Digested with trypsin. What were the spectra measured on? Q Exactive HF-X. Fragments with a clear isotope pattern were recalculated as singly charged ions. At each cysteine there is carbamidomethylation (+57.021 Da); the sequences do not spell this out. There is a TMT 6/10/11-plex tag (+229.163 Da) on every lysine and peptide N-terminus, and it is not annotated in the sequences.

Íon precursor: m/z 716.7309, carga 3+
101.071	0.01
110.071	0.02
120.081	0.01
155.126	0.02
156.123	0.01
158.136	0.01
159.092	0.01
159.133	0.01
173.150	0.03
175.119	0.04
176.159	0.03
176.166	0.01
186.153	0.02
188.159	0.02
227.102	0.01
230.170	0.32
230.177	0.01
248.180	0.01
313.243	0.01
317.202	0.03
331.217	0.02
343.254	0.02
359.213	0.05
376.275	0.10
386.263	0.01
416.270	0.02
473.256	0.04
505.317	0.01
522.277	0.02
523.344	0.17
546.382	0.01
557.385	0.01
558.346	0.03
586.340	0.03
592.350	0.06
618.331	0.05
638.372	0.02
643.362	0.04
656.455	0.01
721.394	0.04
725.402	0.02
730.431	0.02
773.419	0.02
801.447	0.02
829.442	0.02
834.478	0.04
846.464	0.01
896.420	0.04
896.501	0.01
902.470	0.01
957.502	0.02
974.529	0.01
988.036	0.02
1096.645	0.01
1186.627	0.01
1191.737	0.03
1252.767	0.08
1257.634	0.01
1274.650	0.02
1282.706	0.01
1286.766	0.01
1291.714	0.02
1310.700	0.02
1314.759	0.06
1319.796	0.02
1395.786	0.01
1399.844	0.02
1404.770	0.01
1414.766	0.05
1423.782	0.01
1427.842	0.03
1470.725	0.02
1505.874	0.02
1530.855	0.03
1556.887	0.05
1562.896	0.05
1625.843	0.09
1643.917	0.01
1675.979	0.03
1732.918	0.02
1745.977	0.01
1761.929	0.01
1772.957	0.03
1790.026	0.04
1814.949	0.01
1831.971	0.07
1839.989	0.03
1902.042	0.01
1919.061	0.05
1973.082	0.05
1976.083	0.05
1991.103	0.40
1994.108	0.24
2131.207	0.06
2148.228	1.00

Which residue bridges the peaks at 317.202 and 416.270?
The difference is 99.068, which corresponds to valine (V), residue mass 99.068.

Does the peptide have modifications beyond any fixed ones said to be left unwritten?
Reportable modification: yes; deamidation on N11.

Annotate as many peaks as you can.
{"y1 +K": 376.275, "y2 +F": 523.344, "y3 +N(+0.98)": 638.372, "y4 +S": 725.402, "y7 +GKL": 1252.767, "y9 +YD": 1530.855, "y11 +SD": 1732.918, "y12 +V": 1831.971, "b1 +S": 317.202, "b2 +V": 416.270, "b4 +SD": 618.331, "b6 +YD": 896.420, "b8 +GK": 1310.700, "b9 +L": 1423.782, "b11 +SN(+0.98)": 1625.843, "y12-NH3": 1814.949, "a8": 1282.706, "a9": 1395.786, "imm F": 120.081, "whole tag": 230.170}

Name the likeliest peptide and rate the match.
  SVSDYDGKLSN(+0.98)FK (near certain, 99%)